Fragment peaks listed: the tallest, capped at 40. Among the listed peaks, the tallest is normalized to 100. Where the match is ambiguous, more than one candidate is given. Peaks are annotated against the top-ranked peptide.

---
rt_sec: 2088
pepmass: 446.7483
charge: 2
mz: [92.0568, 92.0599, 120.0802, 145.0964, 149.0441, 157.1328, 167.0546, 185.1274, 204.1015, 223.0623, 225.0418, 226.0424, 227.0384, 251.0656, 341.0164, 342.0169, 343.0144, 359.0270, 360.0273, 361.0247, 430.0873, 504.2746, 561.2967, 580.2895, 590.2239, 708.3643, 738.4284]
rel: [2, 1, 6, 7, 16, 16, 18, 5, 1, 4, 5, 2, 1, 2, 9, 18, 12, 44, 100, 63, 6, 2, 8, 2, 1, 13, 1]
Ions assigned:
m/z 504.27: y4
m/z 561.30: y5
m/z 708.36: y6
m/z 185.13: b2
m/z 157.13: a2
m/z 120.08: imm(F)
Call: ALFGSIER
Assignment confidence: 90%
Modified residues: none
Elemental formula: C40H65N11O12
Calculated monoisotopic mass: 891.4814 Da
Precursor error: +0.7 ppm
Explained intensity: 13%
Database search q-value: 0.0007
Protein: Threonine--tRNA ligase (thrS, A0QWG2)
Species: Mycolicibacterium smegmatis
Residues the ladder does not order: A1-L2, S5-R8

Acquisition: Organism(s): Mycolicibacterium smegmatis. Recorded for this sample: material: cells; genotype: ApeB-FLAG; treatment: anhydrotetracycline induction; dose: 10 ng/mL anhydrotetracycline; time: stationary phase (24 h); medium: Middlebrook 7H9 with 0.2% glycerol and 0.05% Tween 80; extract: anti-FLAG immunoprecipitation eluate. The peptides come from proteins digested with trypsin. How were the spectra acquired? On Orbitrap Fusion Lumos, using HCD.